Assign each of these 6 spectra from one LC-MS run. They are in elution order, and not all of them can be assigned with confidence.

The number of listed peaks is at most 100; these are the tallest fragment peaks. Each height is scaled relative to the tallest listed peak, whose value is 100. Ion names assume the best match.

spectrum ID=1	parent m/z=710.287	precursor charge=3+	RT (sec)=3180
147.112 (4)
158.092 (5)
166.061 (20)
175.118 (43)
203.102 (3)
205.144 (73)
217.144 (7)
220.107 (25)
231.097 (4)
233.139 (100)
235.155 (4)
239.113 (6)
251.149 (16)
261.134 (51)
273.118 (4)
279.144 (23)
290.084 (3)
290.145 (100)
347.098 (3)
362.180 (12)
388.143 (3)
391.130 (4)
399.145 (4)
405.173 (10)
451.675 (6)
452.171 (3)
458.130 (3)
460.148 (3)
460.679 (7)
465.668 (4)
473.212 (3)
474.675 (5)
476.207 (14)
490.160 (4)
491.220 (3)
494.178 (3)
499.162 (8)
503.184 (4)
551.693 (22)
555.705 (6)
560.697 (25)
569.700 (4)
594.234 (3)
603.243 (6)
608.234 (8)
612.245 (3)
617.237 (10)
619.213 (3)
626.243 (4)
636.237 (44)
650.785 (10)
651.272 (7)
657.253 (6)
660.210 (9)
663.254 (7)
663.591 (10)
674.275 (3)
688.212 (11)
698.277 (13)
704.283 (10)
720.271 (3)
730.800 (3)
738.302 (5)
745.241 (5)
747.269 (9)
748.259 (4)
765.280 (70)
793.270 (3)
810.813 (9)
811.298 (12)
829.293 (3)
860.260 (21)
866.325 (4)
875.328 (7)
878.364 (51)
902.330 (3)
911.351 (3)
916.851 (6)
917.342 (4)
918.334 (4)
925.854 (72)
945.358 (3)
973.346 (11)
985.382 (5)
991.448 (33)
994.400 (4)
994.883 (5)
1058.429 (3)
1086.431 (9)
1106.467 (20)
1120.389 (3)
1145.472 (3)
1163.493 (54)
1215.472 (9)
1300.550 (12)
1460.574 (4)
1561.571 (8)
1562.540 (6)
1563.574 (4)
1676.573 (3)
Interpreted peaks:
ion	m/z
y(1)	175.118
y(2)	290.145
y(3)	405.173
y(4)	476.207
y(5)	636.237
y(6)	765.280
y(7)	878.364
y(8)	991.448
y(9)	1106.467
y(10)	1163.493
y(11)	1300.550
y(11)^2	650.785
y(12)	1460.574
y(12)^2	730.800
y(13)^2	810.813
y(14)^2	875.328
y(15)^2	925.854
y(16)^3	663.254
b(2)	279.144
b(6)	829.293
b(9)^2	569.700
b(10)^2	626.243
y(1)-NH3	158.092
y(2)-NH3	273.118
y(3)-NH3	388.143
y(5)-NH3	619.213
y(6)-H2O	747.269
y(6)-NH3	748.259
y(10)-H2O	1145.472
y(14)-H2O^2	866.325
y(15)-H2O^2	916.851
y(15)-NH3^2	917.342
y(16)-H2O^2	985.382
b(2)-H2O	261.134
b(3)-H2O	362.180
b(4)-H2O	491.220
b(7)-H2O^2	474.675
b(8)-H2O^2	503.184
b(9)-H2O	1120.389
b(9)-H2O^2	560.697
b(10)-H2O^2	617.237
b(12)-H2O^2	738.302
b(15)-H2O^2	911.351
a(2)	251.149
p-H2O^3	704.283
internal-TE-CO	203.102
internal-TE	231.097
internal-HT	239.113
internal-C(+57.02)AD	347.098
y(16)^3+i	663.591
Hits:
1. (+42.01)-VHTEC(+57.02)C(+57.02)HGDLLEC(+57.02)ADDR (85%)
Chemical formula: C83H129N27O33S3
Bond coverage: 16 of 16
Protein's organism: Homo sapiens

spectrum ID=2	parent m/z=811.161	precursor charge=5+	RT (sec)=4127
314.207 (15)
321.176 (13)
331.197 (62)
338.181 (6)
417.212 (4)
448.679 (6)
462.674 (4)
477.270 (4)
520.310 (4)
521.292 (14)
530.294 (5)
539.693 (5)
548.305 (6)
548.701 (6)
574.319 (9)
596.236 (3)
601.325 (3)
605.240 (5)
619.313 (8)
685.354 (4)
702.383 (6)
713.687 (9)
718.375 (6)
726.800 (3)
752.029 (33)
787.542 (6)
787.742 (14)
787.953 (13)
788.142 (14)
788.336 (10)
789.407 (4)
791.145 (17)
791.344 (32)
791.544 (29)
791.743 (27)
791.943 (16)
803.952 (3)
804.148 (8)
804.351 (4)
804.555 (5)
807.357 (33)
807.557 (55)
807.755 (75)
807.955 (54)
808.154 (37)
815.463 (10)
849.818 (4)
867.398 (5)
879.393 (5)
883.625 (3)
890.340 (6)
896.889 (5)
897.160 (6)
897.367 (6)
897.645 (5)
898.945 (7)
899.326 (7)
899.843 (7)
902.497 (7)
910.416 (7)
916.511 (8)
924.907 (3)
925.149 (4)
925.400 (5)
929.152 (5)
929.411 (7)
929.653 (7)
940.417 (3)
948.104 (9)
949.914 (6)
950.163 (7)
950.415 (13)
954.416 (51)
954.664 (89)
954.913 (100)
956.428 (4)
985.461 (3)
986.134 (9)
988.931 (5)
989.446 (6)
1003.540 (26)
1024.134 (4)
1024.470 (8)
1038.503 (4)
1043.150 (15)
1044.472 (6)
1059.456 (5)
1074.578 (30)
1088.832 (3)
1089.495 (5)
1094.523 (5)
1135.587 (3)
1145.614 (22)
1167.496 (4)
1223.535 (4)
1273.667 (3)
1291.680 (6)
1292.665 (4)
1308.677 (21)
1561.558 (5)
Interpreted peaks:
ion	m/z
y(3)	321.176
y(5)	521.292
y(10)	1167.496
y(25)^3	986.134
y(26)^3	1024.470
y(33)^5	791.344
b(3)	338.181
b(7)^2	462.674
b(9)^2	548.701
b(10)^2	605.240
y(9)-H2O	989.446
b(9)-H2O^2	539.693
b(10)-H2O^2	596.236
b(15)-H2O^2	890.340
p-H2O^5	807.557
p-NH3^5	807.755
y(33)^5+i	791.544
y(33)^5+2i	791.743
y(33)^5+3i	791.943
p-NH3^5+i	807.955
p-NH3^5+2i	808.154
Hits:
1. VHTEC(+57.02)C(+57.02)HGDLLEC(+57.02)ADDRADLAK(+42.05)YIC(+57.02)ENQDSISSK (25%)

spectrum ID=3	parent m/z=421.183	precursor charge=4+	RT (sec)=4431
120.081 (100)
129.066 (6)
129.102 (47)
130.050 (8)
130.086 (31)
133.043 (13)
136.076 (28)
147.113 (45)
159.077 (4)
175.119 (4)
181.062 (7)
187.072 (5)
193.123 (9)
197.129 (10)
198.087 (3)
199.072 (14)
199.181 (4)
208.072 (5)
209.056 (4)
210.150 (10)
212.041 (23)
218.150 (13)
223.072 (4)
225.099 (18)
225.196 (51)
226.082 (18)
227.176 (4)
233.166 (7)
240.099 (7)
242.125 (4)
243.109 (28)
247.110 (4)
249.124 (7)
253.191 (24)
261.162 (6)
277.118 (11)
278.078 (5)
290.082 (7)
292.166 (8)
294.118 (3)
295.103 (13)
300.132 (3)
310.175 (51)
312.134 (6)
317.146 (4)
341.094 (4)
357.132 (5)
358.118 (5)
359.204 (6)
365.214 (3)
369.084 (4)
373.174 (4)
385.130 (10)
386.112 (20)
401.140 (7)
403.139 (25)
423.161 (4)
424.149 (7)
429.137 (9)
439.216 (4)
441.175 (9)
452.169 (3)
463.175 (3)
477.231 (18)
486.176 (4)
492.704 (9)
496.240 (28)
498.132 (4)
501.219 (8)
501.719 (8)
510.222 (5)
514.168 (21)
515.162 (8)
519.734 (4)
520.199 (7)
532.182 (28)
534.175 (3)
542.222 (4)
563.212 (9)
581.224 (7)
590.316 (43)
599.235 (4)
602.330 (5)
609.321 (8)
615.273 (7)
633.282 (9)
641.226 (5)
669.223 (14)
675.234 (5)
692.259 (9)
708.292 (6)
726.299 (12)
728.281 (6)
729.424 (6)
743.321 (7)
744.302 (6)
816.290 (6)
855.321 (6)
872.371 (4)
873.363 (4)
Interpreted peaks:
ion	m/z
y(1)	147.113
y(2)	310.175
y(3)	439.216
y(4)	496.240
y(5)	609.321
b(2)	243.109
b(3)	403.139
b(5)	669.223
b(6)	816.290
y(1)-H2O	129.102
y(1)-NH3	130.086
y(2)-H2O	292.166
b(2)-H2O	225.099
b(2)-NH3	226.082
b(3)-H2O	385.130
b(3)-NH3	386.112
a(5)	641.226
imm F	120.081
imm C(cam)	133.043
imm Y	136.076
Hits:
1. QNC(+57.02)ELFEQLGEYK with an aluminium ion in place of three protons (+23.958 Da); the site is not settled (90%)
Protein's organism: Homo sapiens

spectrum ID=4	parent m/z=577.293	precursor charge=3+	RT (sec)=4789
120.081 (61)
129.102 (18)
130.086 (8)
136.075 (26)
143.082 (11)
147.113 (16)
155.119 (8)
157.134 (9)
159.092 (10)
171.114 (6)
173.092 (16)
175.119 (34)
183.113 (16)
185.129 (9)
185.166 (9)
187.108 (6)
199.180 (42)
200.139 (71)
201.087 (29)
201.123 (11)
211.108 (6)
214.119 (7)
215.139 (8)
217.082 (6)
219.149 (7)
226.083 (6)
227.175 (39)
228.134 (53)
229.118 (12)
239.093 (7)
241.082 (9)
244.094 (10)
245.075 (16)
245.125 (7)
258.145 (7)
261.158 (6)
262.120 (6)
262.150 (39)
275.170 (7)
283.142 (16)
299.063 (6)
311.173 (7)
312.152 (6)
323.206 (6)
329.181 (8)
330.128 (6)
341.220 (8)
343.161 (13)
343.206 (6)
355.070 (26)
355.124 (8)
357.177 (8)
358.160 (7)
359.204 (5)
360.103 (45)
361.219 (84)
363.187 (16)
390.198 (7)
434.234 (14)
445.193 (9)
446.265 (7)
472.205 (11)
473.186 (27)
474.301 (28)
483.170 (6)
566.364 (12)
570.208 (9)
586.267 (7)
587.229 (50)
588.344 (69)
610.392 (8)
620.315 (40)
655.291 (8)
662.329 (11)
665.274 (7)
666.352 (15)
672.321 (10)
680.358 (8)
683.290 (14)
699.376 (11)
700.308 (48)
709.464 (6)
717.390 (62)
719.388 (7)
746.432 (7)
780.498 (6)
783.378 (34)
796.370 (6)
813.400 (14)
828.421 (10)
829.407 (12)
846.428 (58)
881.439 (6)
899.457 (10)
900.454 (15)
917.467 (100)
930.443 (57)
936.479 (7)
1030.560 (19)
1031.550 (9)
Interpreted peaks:
ion	m/z
y(1)	175.119
y(2)	262.150
y(3)	361.219
y(4)	474.301
y(5)	588.344
y(6)	717.390
y(7)	846.428
y(8)	917.467
y(9)	1030.560
b(2)	228.134
b(3)	343.161
b(4)	472.205
b(5)	587.229
b(6)	700.308
b(7)	813.400
y(2)-NH3	245.125
y(3)-H2O	343.206
y(6)-H2O	699.376
y(7)-H2O	828.421
y(7)-NH3	829.407
y(8)-H2O	899.457
y(8)-NH3	900.454
b(2)-NH3	211.108
b(5)-NH3	570.208
b(6)-NH3	683.290
b(7)-NH3	796.370
a(2)	200.139
a(6)	672.321
internal-IA-CO	157.134
internal-AE-CO	173.092
internal-IA	185.129
internal-VS	187.108
internal-II-CO	199.180
internal-AE	201.087
internal-LD-CO	201.123
internal-DE-CO	217.082
internal-EN-H2O	226.083
internal-II	227.175
internal-LD	229.118
internal-EN	244.094
internal-DE	245.075
internal-AEE	330.128
internal-ENI	357.177
internal-LDE	358.160
internal-DED	360.103
internal-LDED	473.186
Hits:
1. NLDEDIIAEENIVSR (99%)
Chemical formula: C72H120N20O29
Bond coverage: 13 of 14
Protein's organism: Homo sapiens
Specificity: one end was not made by the enzyme

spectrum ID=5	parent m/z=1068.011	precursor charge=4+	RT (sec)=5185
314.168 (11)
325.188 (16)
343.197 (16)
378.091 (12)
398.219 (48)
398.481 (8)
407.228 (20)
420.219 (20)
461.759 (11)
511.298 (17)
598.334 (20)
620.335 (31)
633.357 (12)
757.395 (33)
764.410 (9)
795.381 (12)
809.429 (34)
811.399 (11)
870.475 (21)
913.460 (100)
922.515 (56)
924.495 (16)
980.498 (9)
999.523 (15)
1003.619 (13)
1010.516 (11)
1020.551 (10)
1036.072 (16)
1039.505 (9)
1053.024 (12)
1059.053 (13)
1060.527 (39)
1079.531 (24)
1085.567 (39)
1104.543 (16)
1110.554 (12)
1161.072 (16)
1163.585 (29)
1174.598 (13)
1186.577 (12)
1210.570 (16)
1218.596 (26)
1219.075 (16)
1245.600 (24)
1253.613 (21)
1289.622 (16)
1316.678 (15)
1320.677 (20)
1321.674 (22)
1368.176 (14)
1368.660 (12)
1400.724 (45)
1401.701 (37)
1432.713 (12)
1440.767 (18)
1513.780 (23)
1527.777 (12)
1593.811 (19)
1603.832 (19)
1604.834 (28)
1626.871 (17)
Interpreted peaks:
ion	m/z
y(4)	420.219
y(6)	620.335
y(7)	757.395
y(8)	870.475
y(9)	999.523
y(13)	1400.724
y(14)	1513.780
y(15)	1626.871
y(23)^2	1253.613
y(26)^2	1368.176
b(3)	398.219
b(4)	511.298
b(5)	598.334
b(7)	809.429
b(8)	922.515
b(8)^2	461.759
b(9)	1085.567
b(10)	1245.600
internal-PNI	325.188
internal-TQL	343.197
internal-C(+57.02)C(+57.02)G	378.091
Hits:
1. IHFISPNIYC(+57.02)C(+57.02)GAGTAADTDM(+15.99)TTQLISSNLELHSLSTGR picked at isotope +1 (45%)
2. IHFISPNIYC(+57.02)C(+57.02)GAGTAADTDM(+15.99)TTQ(+0.98)LISSNLELHSLSTGR (30%)
3. IHFISPNIYC(+57.02)C(+57.02)GAGTAADTDM(+15.99)TTQLISSN(+0.98)LELHSLSTGR (10%)
Protein's organism: Homo sapiens

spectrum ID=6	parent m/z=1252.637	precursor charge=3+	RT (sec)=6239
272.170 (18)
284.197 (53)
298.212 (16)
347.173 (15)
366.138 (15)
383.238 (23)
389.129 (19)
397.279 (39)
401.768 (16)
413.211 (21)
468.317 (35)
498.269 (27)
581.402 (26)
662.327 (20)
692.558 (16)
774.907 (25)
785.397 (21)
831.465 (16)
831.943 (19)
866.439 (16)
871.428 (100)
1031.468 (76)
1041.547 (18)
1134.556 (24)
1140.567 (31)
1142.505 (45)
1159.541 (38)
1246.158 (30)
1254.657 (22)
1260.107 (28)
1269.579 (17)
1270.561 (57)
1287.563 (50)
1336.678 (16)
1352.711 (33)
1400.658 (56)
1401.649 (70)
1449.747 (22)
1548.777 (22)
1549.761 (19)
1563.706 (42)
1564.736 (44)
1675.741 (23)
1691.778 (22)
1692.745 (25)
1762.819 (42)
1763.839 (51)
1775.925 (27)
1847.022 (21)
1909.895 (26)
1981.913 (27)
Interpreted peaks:
ion	m/z
y(3)	383.238
y(4)	498.269
y(7)	871.428
y(8)	1031.468
y(9)	1159.541
y(10)	1287.563
y(11)	1400.658
y(12)	1563.706
y(13)	1691.778
y(14)	1762.819
y(15)	1909.895
b(13)	1549.761
b(14)^2	831.943
b(15)	1775.925
b(16)	1847.022
y(9)-NH3	1142.505
y(10)-H2O	1269.579
y(10)-NH3	1270.561
internal-ALV	284.197
internal-LIA	298.212
internal-FAQ	347.173
internal-ALVL	397.279
y(11)+i	1401.649
Hits:
1. FK(+58.01)DLGEENFKALVLIAFAQYLQQC(+57.02)PFEDHVK (20%)
2. FKDLGEENFK(+58.01)ALVLIAFAQYLQQC(+57.02)PFEDHVK (15%)

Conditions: Sampled organism(s): Homo sapiens. Human fingertip amputations were treated with a silicone finger cap with a reservoir from which wound fluid was collected at regular intervals during regeneration. Wound fluid proteomes were profiled by gel-based LC-MS/MS to characterize four clinically defined regeneration phases (coagulation, hypergranulation, proliferation, epithelialization). Each wound fluid sample was separated on a gel and cut into several regions that were measured separately. Conditions of this sample: material: wound fluid; clinical group: fingertip amputation wound; treatment: silicone finger cap. The proteins underwent trypsin digestion. Which instrument? Q Exactive HF.